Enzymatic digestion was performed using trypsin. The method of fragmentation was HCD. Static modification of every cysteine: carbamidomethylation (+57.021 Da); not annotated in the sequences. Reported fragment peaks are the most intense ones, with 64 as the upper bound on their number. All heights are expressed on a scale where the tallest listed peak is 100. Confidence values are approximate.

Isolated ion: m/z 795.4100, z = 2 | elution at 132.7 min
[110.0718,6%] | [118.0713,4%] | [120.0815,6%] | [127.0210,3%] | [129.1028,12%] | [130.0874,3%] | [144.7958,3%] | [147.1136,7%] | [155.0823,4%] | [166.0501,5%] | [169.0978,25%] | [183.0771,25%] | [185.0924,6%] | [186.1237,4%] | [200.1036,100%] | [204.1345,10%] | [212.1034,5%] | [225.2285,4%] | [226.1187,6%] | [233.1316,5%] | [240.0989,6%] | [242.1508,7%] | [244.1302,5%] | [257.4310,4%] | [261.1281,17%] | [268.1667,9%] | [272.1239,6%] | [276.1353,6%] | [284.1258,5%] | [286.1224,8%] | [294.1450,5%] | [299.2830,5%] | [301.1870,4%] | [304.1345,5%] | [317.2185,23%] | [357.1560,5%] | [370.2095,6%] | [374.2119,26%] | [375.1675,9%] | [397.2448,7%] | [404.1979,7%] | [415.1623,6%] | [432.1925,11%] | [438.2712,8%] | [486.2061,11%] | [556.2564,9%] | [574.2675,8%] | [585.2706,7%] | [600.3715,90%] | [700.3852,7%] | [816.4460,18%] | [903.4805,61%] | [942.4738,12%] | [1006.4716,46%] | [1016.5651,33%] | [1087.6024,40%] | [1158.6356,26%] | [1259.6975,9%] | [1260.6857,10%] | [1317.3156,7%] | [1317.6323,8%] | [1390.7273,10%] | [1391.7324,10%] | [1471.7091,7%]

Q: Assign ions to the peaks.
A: 129.10 -> y(1)-H2O, 130.09 -> y(1)-NH3, 147.11 -> y(1), 183.08 -> b(2)-NH3, 185.09 -> internal-PS, 186.12 -> y(2)-H2O, 200.10 -> b(2), 204.13 -> y(2), 226.12 -> internal-TAA-H2O, 244.13 -> internal-TAA, 286.12 -> internal-MTA-H2O, 304.13 -> internal-MTA, 317.22 -> y(3), 375.17 -> internal-MTAA, 397.24 -> internal-PSVL, 404.20 -> a(4), 415.16 -> b(4)-NH3, 432.19 -> b(4), 486.21 -> b(5)-NH3, 556.26 -> b(6)-H2O, 574.27 -> b(6), 600.37 -> y(6), 816.45 -> y(8), 903.48 -> y(9), 1016.57 -> y(10), 1087.60 -> y(11), 1158.64 -> y(12), 1259.70 -> y(13), 1390.73 -> y(14), 1391.73 -> y(14) iso1

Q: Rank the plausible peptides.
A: AQMTAALSTDPSVLGK - probable, 90%

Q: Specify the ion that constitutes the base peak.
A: m/z 200.1036 is due to b(2), that is, the first 2 residues (AQ), charge 1+.

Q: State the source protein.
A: Transcription factor HES-1 (HES1, Q14469), residues 94 to 109.

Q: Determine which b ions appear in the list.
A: b2, b4 and b6.